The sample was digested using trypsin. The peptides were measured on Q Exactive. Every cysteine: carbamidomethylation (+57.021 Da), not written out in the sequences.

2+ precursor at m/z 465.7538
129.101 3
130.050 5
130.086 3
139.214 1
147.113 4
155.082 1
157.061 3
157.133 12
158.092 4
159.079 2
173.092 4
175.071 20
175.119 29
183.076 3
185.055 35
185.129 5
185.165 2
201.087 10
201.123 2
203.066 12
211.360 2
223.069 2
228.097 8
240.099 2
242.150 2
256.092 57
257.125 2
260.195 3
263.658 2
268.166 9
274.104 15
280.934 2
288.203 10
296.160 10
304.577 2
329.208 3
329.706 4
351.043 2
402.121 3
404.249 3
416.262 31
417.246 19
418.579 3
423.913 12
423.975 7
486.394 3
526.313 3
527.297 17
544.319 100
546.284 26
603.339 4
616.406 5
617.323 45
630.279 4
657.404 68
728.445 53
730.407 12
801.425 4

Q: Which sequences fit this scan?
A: DSALQQLR (99%)

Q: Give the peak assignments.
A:
mz,ion
175.119,y(1)
288.203,y(2)
416.262,y(3)
544.319,y(4)
657.404,y(5)
329.208,y(5)++
728.445,y(6)
203.066,b(2)
274.104,b(3)
158.092,y(1)-NH3
526.313,y(4)-H2O
527.297,y(4)-NH3
185.055,b(2)-H2O
256.092,b(3)-H2O
175.071,a(2)
157.133,int AL-CO
185.129,int AL
242.150,int LQ
257.125,int QQ

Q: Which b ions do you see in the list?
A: b2 and b3.

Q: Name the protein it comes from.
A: Centrosomal protein of 85 kDa (CEP85, Q6P2H3, Homo sapiens), residues 622 to 629.

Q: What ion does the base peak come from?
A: The peak at m/z 544.319 belongs to y(4), i.e. the last 4 residues (QQLR), charge 1+.